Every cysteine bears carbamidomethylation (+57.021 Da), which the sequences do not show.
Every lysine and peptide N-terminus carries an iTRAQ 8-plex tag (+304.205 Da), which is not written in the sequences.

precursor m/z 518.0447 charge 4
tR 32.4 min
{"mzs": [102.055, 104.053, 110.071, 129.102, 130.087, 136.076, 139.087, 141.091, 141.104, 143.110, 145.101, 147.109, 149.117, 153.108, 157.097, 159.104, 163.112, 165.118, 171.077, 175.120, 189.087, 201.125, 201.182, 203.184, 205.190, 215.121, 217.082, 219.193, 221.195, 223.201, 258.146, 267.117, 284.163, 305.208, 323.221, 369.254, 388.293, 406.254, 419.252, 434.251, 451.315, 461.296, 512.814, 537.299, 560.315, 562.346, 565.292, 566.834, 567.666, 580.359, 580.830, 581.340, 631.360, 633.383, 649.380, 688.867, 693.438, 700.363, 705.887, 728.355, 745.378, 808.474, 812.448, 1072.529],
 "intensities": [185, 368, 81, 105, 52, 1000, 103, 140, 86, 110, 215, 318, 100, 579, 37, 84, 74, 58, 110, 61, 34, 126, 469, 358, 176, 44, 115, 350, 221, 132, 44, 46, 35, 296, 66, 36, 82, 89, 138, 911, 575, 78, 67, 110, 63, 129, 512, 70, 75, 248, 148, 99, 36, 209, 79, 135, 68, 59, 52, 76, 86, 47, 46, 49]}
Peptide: EMYKTDLEK
Match confidence: confident
Modifications: only the fixed ones
Matched intensity: 46%
Bond coverage: 8 of 8
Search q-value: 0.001
Observed mass: 2068.150 Da
Order taken from the database: none
Annotated peaks: y1 = 451.32 | y2 = 580.36 | y3 = 693.44 | y4 = 808.47 | b1 = 434.25 | b2 = 565.29 | b3 = 728.36 | b4++ = 580.83 | b5++ = 631.36 | b6++ = 688.87 | y2-H2O = 562.35 | a1 = 406.25 | a2 = 537.30 | a3 = 700.36 | int TD-CO = 189.09 | int TD = 217.08 | int KTD = 649.38 | E immonium = 102.06 | M immonium = 104.05 | Y immonium = 136.08

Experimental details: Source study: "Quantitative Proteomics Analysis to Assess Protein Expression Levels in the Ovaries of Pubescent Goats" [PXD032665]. Taxon: Capra hircus. The sample: strain: Anhui white goat; material: ovary; itraq mix: prepubertal and pubertal ovaries. Enzyme used for proteolysis: trypsin. Instrument: Q Exactive HF.